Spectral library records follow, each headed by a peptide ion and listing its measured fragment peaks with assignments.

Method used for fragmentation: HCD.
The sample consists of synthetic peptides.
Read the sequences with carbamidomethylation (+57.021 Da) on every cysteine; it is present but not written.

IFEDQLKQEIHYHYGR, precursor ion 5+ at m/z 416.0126
110.071;28 <immonium H>
120.081;100 <immonium F>
129.102;28
130.086;3
133.061;4
136.076;10 <immonium Y>
143.118;3
147.113;5
166.062;2
175.119;8 <y1+>
181.061;4
183.149;4
186.092;4
197.129;4
199.071;3
199.181;4
226.156;3
227.066;8
232.140;7 <y2+>
233.165;6 <a2+>
240.134;3
242.187;3 <int. LK>
244.093;11 <int. DQ>
244.166;7
249.124;12 <int. FE-CO>
251.151;2 <int. IH>
258.109;4 <int. QE>
266.635;6 <y4++>
273.135;6 <int. HY-CO>
277.119;4 <int. FE>
288.203;4
301.129;11 <int. HY>
348.166;5 <y5++>
355.125;9 <int. EDQ-H2O>
373.135;4 <int. EDQ>
395.203;20 <y3+>
412.257;2
469.313;5
473.237;6 <y7++>
491.225;2
499.289;2 <int. LKQE>
518.607;4
518.934;6
528.750;3 <y8-H2O++>
532.262;32 <y4+>
537.758;3 <y8++>
563.280;3
581.330;3
592.784;9 <y9-H2O++>
593.277;15 <y9-NH3++>
599.958;4
601.789;6 <y9++>
602.279;3
605.347;3
622.334;5
636.349;2
665.836;12 <y10++>
695.325;31 <y5+>
722.384;3 <y11++>
722.876;3
832.385;14 <y6+>
945.469;4 <y7+>
1074.515;4 <y8+>
1202.562;3 <y9+>
Assignment confidence: 0.99

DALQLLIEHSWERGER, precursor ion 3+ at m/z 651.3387
110.071;35 <immonium H>
120.081;16
129.103;12
131.118;17
141.066;9
157.133;8
159.077;72 <a2+>
175.119;66 <y1+>
187.071;73 <b2+>
196.144;10
197.128;16
199.180;32 <int. LL-CO>
214.155;24 <int. LQ-CO>
224.139;8
225.098;10 <int. HS>
225.124;12
227.175;24 <int. LL>
242.150;73 <int. LQ>
249.098;10 <int. EH-H2O>
255.134;12
267.109;15 <int. EH>
272.160;8 <a3+>
300.155;44 <b3+>
317.182;9
337.224;8
338.208;11
355.234;26 <int. LQL>
361.183;26 <y3+>
428.214;14 <b4+>
460.224;13 <y7++>
498.732;8
500.259;11 <y4-NH3+>
511.235;10
517.285;17 <y4+>
519.748;10 <y8-H2O++>
520.241;29 <y8-NH3++>
528.753;80 <y8++>
545.950;9
584.267;11 <y9-H2O++>
584.764;15 <y9-NH3++>
593.273;42 <y9++>
629.298;12 <y5-NH3+>
641.303;13 <y10-NH3++>
697.848;19 <y11-NH3++>
706.358;100 <y11++>
753.891;8 <y12-H2O++>
754.391;15 <y12-NH3++>
762.900;95 <y12++>
809.412;8
809.910;14
815.381;17 <y6-NH3+>
817.931;12 <y13-H2O++>
818.419;45 <y13-NH3++>
826.930;41 <y13++>
832.413;9 <y6+>
859.407;11
863.411;8
883.484;11
902.412;35 <y7-NH3+>
919.437;10 <y7+>
996.463;8
1039.467;18 <y8-NH3+>
1125.513;8
1168.512;17 <y9-NH3+>
Assignment confidence: 0.99

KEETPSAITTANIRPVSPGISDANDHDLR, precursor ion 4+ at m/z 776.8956
110.071;27 <immonium H>
115.086;7
120.080;14
127.086;8 <int. PG-CO>
129.102;51
136.076;16
140.070;9
141.102;8
147.112;7
155.081;18 <int. PG>
157.096;10
167.080;12
169.096;12
169.132;13 <int. PV-CO>
171.112;7 <int. GI>
175.119;30 <y1+>
183.148;8
185.091;17 <b3-H2O++>
185.127;7 <int. AI>
197.127;7 <int. PV>
199.106;10 <int. TP>
201.122;8 <int. IS>
203.064;8 <int. SD>
213.085;10
226.117;10
227.102;9
238.119;18 <int. PSA-H2O>
240.134;21 <b2-H2O+>
253.092;7 <int. DH>
256.129;23 <int. PSA>
258.144;10 <b2+>
270.647;9 <y4++>
288.203;100 <y2+>
341.217;10
403.229;9 <y3+>
420.701;9 <y7++>
470.223;17 <b4-H2O+>
488.234;13 <b4+>
540.289;50 <y4+>
541.284;15
654.317;8
655.309;20 <y5+>
713.349;10
743.348;17 <b7+>
759.363;9
769.361;14 <y6+>
840.392;24 <y7+>
856.437;9 <b8+>
889.478;8 <b17-H2O++>
898.466;7 <b17++>
898.991;8
955.419;17 <y8+>
975.513;12 <b19++>
1024.021;9 <y19++>
1024.493;10
1042.452;28 <y9+>
1074.538;8 <y20++>
1075.038;13 <y20++ M+1>
1094.581;8
1125.065;23 <y21++>
1126.050;19
1261.132;8
1309.661;7
1462.785;7
Assignment confidence: 0.99

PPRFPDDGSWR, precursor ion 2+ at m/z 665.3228
101.070;7
110.071;17
112.086;12 <immonium R-NH3>
115.085;7
116.070;6
120.080;14 <immonium F>
129.102;100
130.085;16
133.042;7
136.076;22
147.113;21
155.117;7
157.108;6 <y1-H2O+>
158.091;12 <y1-NH3+>
159.092;35 <immonium W>
175.119;75 <y1+>
195.111;11 <b2+>
200.138;7
212.139;7
219.112;6
237.132;9
240.133;7
243.131;7
244.164;7
246.126;6 <int. SW-CO>
274.119;6 <int. SW>
306.189;9
334.137;9
334.185;10 <b3-NH3+>
344.170;11 <y2-NH3+>
351.213;12 <b3+>
371.240;47
424.253;9
448.290;6
470.282;7
485.227;6 <b9++>
498.279;7 <b4+>
505.251;93 <y4+>
559.752;7 <y9-NH3++>
568.267;14 <y9++>
603.247;6 <y5-NH3+>
608.279;6 <y10-NH3++>
608.782;7 <y10-NH3++ M+1>
616.791;21 <y10++>
620.276;46 <y5+>
632.839;7
635.315;18
656.316;21 <p-H2O++>
656.806;33 <p-NH3++>
710.364;33 <b6+>
711.356;10
728.338;14 <int. PRFPDD>
735.312;7 <y6+>
750.359;6
825.390;44 <b7+>
832.352;32 <y7+>
899.392;16
951.439;11 <b9-H2O+>
969.423;9
979.427;32 <y8+>
1118.502;7 <y9-NH3+>
1127.524;11
1172.542;8
1215.549;12 <y10-NH3+>
Assignment confidence: 0.99

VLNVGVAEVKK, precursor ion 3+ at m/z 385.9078
110.071;4
120.081;8
127.087;6
129.102;78 <y1-H2O+>
130.086;8 <y1-NH3+>
136.076;3
141.102;13
147.113;16 <y1+>
157.097;9 <int. VG>
169.097;17
171.113;4 <int. VA>
173.093;4 <int. AE-CO>
175.119;8
183.113;11
183.149;3
185.165;83 <a2+>
186.124;100 <int. NV-CO>
200.140;6 <int. LN-CO>
201.086;18 <int. AE>
211.108;10
213.160;21 <b2+>
214.119;34 <int. NV>
228.134;57 <int. LN>
228.170;19 <int. VK>
254.114;3
256.166;5 <int. VGV>
257.197;9 <y2-H2O+>
271.140;13 <int. NVG>
275.208;42 <y2+>
282.181;5
287.680;5 <y5++>
300.155;15 <int. VAE>
327.203;19 <b3+>
329.181;5
339.202;6
343.209;5
353.181;5
357.175;25 <int. GVAE>
365.726;5 <y7++>
367.198;10
370.209;6 <int. NVGV>
374.276;30 <y3+>
384.223;5 <int. LNVG>
411.227;4
415.260;5 <y8++>
420.254;5
428.251;14 <int. AEVK>
456.244;17
466.276;4
472.285;3 <y9++>
481.909;4
483.292;5 <b5+>
485.310;8 <y4-H2O+>
503.319;16 <y4+>
556.348;4 <y5-H2O+>
574.356;50 <y5+>
584.339;4
602.353;4
673.424;11 <y6+>
730.446;84 <y7+>
740.430;4
829.513;15 <y8+>
839.499;6
943.559;4 <y9+>
Assignment confidence: 0.99